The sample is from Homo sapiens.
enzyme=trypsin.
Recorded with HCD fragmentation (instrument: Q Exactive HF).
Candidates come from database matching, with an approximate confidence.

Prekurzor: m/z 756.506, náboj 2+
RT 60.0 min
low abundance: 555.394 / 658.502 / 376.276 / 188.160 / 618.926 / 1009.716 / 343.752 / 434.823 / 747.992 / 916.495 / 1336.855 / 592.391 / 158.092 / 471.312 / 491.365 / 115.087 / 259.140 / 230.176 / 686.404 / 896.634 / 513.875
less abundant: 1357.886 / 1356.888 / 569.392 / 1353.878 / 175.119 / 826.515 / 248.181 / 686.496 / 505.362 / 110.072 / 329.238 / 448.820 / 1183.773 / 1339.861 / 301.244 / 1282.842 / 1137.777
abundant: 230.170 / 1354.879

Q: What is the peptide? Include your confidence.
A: {"(+229.16)-VK(+229.16)PLLQVTR": "high, 99%"}

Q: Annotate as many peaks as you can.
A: y1+ 175.119 | y7+ 826.515 | y8+ 1183.773 | y8++ 592.391 | b1+ 329.238 | b2+ 686.496 | b4+ 896.634 | b4++ 448.820 | b5+ 1009.716 | b5++ 505.362 | b6+ 1137.777 | b6++ 569.392 | b7++ 618.926 | y1-NH3+ 158.092 | y2-NH3+ 259.140 | a1+ 301.244 | a2+ 658.502 | prec-NH3++ 747.992 | tag ion 230.170

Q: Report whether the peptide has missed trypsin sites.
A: The peptide contains none.

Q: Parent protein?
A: Myosin-10 (MYH10, P35580), residues 841 to 849 (shared; other genes: 2).

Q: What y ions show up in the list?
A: y1, y7 and y8.